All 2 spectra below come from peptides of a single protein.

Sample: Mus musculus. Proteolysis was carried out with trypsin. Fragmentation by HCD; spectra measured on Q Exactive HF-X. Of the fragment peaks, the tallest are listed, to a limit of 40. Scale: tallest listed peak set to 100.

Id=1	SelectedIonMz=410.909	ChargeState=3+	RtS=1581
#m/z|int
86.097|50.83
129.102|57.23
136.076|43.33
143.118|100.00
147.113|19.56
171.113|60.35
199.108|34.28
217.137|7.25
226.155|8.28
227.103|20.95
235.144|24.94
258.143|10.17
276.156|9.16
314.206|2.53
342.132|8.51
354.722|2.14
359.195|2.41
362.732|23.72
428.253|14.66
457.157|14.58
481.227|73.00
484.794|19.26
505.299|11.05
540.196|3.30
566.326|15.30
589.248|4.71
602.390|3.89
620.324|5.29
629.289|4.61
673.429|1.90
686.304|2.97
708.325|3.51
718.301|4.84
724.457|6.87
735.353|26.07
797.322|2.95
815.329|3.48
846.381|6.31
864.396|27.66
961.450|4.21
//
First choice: VYIMPKPARR (0.99)
Labelled peaks: 86.097 imm L/I; 136.076 imm Y; 235.144 a2; 314.206 y5^2; 362.732 y6^2; 428.253 y7^2; 484.794 y8^2; 566.326 y9^2; 724.457 y6
Probable second peptide in the scan: GLVPEDDTKEK, 3+, precursor 410.88. Ions: 147.113 y1; 171.113 b2; 276.156 y2; 505.299 y4; 620.324 y5; 735.353 y6; 864.396 y7; 961.450 y8

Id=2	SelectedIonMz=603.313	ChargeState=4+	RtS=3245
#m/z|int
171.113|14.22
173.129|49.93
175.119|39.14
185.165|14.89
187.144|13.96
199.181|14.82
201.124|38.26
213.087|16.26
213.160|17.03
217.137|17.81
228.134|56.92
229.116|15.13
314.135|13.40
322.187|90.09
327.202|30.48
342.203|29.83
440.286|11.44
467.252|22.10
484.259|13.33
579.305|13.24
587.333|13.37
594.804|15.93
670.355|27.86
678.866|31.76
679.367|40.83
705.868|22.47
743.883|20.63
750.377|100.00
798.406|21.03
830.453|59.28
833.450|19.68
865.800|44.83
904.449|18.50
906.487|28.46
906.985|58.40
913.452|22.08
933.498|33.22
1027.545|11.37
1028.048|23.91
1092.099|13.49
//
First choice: VQVLYPDGQAQMIHPKPADFR (0.99)
Labelled peaks: 175.119 y1; 228.134 b2; 322.187 y2; 327.202 b3; 440.286 b4; 484.259 y8^2; 670.355 y11^2; 705.868 y12^2; 798.406 y14^2; 830.453 y7; 904.449 y16^2

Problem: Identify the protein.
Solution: Integrator complex subunit 4 (Ints4, Q8CIM8).

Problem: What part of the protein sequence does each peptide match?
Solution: VQVLYPDGQAQMIHPKPADFR (864-884), VYIMPKPARR (955-964).

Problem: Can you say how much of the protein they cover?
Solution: 31 out of 964 residues (3%).